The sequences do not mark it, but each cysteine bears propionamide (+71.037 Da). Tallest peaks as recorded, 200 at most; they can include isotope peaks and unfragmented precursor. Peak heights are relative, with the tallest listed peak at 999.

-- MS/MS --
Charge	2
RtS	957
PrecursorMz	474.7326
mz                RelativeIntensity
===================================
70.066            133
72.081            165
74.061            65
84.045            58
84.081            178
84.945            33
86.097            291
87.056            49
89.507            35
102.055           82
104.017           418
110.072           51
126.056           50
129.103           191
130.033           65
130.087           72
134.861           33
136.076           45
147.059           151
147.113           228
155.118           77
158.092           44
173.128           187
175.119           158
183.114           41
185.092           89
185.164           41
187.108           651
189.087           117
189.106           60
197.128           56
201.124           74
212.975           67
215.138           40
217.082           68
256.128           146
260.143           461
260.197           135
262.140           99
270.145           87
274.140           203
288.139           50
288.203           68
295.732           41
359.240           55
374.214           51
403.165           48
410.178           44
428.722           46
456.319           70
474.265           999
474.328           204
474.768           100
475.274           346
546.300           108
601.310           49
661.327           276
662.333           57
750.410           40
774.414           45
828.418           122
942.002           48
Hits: {"CLDATAQR": "99%"}
Mods: only the fixed ones; Calculated mass: 947.4495 Da; Precursor error: +1.2 ppm; Explained intensity: 23%; Bond coverage: 5 of 7; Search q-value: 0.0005; Protein's organism: Bos taurus; Precursor neutral mass: 947.451 Da
Peaks accounted for:
74.061 imm. T
84.045 imm. Q-NH3
86.097 imm. L/I
147.059 a1
158.092 y1-NH3
175.119 y1
260.143 a2
288.139 b2
374.214 y3
403.165 b3
546.300 y5
661.327 y6
662.333 y6 iso1
774.414 y7

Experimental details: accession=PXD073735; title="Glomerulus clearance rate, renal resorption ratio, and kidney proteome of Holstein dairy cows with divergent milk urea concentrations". Material from Bos taurus was analysed. The sample: strain: German Holstein; material: kidney cortex and medulla; medium: total mixed ration, 15% crude protein. Cleaved with trypsin. MS instrument: Q Exactive HF.